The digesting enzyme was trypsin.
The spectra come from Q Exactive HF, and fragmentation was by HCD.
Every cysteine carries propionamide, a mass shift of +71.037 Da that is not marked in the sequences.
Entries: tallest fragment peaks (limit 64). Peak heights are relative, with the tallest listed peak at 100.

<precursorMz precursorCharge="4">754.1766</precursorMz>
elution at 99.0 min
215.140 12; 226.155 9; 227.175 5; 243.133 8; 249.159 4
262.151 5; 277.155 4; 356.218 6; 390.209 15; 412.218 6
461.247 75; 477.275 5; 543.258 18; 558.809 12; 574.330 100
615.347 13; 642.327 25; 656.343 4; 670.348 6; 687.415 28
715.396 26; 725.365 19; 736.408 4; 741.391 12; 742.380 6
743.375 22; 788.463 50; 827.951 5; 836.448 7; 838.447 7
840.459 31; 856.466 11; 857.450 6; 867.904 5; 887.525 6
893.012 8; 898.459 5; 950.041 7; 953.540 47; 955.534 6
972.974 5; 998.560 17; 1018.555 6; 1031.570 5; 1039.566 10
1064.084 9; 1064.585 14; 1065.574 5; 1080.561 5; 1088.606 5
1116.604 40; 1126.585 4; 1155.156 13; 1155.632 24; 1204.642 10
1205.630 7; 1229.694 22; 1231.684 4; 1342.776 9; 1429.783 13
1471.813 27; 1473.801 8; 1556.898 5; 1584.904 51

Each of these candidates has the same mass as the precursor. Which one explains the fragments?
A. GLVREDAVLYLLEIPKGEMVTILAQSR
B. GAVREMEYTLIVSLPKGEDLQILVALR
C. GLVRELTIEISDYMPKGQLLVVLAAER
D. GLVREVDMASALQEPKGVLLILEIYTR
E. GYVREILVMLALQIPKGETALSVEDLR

A
How many b and y ions does each candidate match? 27 for A, 1 for B, 1 for C, 1 for D and 0 for E.

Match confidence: almost certain
Assigned peaks:
  574.330 y5
  461.247 y4
  1584.904 b14
  788.463 y7
  953.540 b9
  1116.604 b10
  840.459 b8
  687.415 y6
  1471.813 b13
  715.396 y13^2+
  642.327 PKGEMV internal
  1155.632 b21-NH3^2+
  1229.694 b11
  543.258 PKGEM internal
  998.560 b18^2+
  390.209 y3
  1064.585 b19^2+ M+1
  1429.783 y13
  615.347 b11^2+
  558.809 b10^2+
  741.391 b7
  215.140 TI internal
  1204.642 y11
  1064.084 b19^2+
  1342.776 b12
  226.155 PK internal
  243.133 LE internal
  893.012 y16^2+
  836.448 y15^2+
  887.525 y8
  412.218 b8-NH3^2+
  356.218 LLE internal
  670.348 b6
  1088.606 a10
  262.151 y2
  1556.898 a14
  477.275 b9^2+
  827.951 y15-NH3^2+
  227.175 LL internal
  277.155 LY internal
  736.408 b13^2+
  249.159 LY-CO internal